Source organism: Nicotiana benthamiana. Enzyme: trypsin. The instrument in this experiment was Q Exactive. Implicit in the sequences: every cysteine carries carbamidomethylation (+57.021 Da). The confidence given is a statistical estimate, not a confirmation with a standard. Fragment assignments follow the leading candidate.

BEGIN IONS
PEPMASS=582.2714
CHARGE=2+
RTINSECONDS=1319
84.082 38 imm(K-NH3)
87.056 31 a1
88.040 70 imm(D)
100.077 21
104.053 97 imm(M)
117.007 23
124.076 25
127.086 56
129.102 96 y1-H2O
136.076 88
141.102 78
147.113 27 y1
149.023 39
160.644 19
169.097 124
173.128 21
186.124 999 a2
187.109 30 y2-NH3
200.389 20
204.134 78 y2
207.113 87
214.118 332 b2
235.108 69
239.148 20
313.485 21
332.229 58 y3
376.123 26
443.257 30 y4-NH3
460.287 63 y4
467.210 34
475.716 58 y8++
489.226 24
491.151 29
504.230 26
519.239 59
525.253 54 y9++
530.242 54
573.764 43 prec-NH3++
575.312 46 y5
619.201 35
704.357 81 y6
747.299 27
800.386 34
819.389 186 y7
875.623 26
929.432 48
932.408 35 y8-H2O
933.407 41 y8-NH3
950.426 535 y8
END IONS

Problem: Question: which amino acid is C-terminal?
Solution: Lysine, i.e. K.

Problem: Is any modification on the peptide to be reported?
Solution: No, none to report.

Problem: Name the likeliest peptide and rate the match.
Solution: NVMDEDQKGK
Posterior probability: 0.99
Lower-ranked matches: none found

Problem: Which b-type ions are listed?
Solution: b2.

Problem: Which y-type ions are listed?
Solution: y1, y2, y3, y4, y5, y6, y7, y8 and y9.

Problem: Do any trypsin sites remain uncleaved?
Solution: 1 in total, after K8.

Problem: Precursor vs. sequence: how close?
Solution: With a calculated m/z of 582.2717, the error comes to -0.5 ppm.